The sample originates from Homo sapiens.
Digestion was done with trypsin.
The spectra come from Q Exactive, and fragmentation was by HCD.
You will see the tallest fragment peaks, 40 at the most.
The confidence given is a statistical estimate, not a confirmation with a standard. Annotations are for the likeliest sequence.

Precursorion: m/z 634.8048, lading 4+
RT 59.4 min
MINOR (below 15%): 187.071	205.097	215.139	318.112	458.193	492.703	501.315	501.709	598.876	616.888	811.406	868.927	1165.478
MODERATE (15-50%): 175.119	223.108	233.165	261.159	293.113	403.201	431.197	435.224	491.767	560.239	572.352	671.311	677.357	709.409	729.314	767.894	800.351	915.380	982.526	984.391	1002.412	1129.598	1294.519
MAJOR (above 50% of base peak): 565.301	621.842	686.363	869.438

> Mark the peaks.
[(175.119, "y1+ +R"), (501.315, "y4+ +NVI"), (572.352, "y5+ +A"), (709.409, "y6+ +H"), (869.438, "y7+ +C(+57.02)"), (435.224, "y7++"), (982.526, "y8+ +I"), (491.767, "y8++"), (1129.598, "y9+ +F"), (565.301, "y9++"), (621.842, "y10++ +I"), (686.363, "y11++ +E"), (767.894, "y12++ +Y"), (811.406, "y13++ +S"), (868.927, "y14++ +D"), (187.071, "b2+ +AD"), (671.311, "b6+"), (800.351, "b7+ +E"), (915.380, "b8+ +D"), (458.193, "b8++"), (1002.412, "b9+ +S"), (501.709, "b9++"), (1165.478, "b10+ +Y"), (1294.519, "b11+ +E"), (677.357, "y11-H2O++"), (492.703, "b9-H2O++"), (233.165, "int IF-CO"), (261.159, "int IF"), (293.113, "int YE")]

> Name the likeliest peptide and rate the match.
  ADARQEEDSYEIFIC(+57.02)HANVIR 0.99

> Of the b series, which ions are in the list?
b2, b6, b7, b8, b9, b10 and b11.